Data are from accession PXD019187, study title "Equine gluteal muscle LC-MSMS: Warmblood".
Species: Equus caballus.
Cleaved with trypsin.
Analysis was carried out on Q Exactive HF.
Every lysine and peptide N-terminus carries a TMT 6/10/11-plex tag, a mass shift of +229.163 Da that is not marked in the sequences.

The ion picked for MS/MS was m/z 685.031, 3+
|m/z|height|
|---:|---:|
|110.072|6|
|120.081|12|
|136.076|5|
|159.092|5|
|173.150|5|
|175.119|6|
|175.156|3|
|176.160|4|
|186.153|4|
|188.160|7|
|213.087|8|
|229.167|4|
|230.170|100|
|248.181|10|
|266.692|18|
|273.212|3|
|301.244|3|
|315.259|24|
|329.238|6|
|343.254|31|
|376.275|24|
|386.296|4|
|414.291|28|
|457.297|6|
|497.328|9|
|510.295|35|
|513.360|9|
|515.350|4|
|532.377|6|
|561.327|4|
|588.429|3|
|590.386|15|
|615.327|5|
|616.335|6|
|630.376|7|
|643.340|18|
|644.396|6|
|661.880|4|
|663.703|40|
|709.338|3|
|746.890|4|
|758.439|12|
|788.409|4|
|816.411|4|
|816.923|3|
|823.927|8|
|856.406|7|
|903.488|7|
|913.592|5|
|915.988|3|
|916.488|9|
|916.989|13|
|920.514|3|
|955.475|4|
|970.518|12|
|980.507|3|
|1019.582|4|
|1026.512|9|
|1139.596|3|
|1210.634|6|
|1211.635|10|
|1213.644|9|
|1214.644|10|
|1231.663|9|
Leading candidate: LAM[+15.9949]FNPDVSWDRK, probability 0.99
Modifications: oxidation on M3 | Molecular formula: C87[13C]8H147N21[15N]2O25S | Protein match: Cytochrome c oxidase subunit NDUFA4 (NDUFA4, F6ZIP2) | Species: Equus caballus | Measured neutral mass: 2052.071 Da | Order not fixed by the main ion series: F4-N5, P6-D7, S9-D11
What each peak is: 120.081 immonium F | 159.092 immonium W | 230.170 whole tag | 266.692 y2++ | 315.259 a1+ | 343.254 b1+ | 376.275 y1+ | 386.296 a2+ | 414.291 b2+ | 497.328 b3-CH4SO+ | 510.295 y6++ | 515.350 y2-NH3+ | 532.377 y2+ | 561.327 b3+ | 616.335 y8++ | 630.376 y3-NH3+ | 644.396 b4-CH4SO+ | 663.703 prec-CH4SO+++ | 746.890 y10++ | 758.439 b5-CH4SO+ | 903.488 y5-NH3+ | 920.514 y5+ | 970.518 b7-CH4SO+ | 1019.582 y6+ | 1213.644 y8-H2O+ | 1214.644 y8-NH3+ | 1231.663 y8+